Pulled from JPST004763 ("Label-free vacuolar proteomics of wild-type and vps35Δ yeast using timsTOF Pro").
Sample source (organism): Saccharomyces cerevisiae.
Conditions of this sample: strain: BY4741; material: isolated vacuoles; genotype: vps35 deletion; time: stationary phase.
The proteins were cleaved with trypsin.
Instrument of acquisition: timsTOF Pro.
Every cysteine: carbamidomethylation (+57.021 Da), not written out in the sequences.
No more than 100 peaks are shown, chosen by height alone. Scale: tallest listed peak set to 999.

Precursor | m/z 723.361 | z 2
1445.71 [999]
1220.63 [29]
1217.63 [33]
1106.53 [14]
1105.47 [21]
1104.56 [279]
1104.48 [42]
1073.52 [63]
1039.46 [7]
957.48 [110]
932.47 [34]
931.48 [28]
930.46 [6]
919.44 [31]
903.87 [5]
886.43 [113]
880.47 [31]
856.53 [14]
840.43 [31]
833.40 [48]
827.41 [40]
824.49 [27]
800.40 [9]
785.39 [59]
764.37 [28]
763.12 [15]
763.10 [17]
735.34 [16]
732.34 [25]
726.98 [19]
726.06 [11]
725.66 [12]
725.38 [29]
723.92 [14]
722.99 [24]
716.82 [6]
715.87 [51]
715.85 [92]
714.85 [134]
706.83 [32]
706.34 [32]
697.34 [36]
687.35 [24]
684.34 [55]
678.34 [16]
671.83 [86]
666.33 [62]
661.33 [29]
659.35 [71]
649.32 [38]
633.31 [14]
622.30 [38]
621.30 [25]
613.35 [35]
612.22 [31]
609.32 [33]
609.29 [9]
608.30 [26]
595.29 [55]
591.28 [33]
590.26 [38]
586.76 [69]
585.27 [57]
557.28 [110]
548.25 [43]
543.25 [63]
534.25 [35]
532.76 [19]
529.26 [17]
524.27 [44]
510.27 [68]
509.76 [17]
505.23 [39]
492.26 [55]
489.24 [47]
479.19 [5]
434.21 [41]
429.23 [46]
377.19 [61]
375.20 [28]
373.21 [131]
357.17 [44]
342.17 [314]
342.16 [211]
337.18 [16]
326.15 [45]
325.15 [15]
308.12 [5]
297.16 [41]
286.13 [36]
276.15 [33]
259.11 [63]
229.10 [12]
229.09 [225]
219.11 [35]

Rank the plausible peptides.
NNIFATQFHPEK [99%]

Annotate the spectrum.
229.09 [b2], 276.15 [y2], 325.15 [b3-NH3], 342.17 [b3], 373.21 [y3], 375.20 [internal-NIF], 489.24 [b4], 492.26 [y4-H2O], 510.27 [y4], 543.25 [b5-NH3], 609.32 [y10 2+], 661.33 [b6], 666.33 [y11 2+], 714.85 [p-NH3 2+], 785.39 [y6], 886.43 [y7], 919.44 [b8-NH3], 957.48 [y8], 1073.52 [b9], 1104.56 [y9], 1217.63 [y10], 1445.71 [p]